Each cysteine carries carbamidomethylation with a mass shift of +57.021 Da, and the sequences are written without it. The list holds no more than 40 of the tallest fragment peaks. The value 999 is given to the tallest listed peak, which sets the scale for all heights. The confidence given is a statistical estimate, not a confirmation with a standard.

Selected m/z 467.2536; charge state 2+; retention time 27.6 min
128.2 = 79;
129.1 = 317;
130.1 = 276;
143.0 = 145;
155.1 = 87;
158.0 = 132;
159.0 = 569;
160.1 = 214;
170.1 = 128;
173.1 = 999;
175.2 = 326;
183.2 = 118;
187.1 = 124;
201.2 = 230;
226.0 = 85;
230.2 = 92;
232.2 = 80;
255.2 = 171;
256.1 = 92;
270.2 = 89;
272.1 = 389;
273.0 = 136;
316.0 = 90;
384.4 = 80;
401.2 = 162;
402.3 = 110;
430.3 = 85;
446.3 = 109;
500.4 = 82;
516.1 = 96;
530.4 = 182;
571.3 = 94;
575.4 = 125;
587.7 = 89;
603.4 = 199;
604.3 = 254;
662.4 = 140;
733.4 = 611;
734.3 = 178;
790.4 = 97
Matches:
  TVASEIASR | 99%
Chemical formula: C38H68N12O15 | Cleavages seen: 5 of 8 | Taxon: Mycolicibacterium smegmatis | Residues the ladder does not order: T1-V2, I6-S8
Explained peaks: 175.2 y1; 446.3 y4; 575.4 y5; 662.4 y6; 733.4 y7; 201.2 b2; 272.1 b3; 183.2 b2-H2O; 173.1 a2; 734.3 y7 iso1

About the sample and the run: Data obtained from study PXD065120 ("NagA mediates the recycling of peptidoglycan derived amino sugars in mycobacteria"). organism=Mycolicibacterium smegmatis. The peptides come from proteins digested with trypsin. Data acquired on Orbitrap Fusion. Fragment tolerance: 0.5 m/z.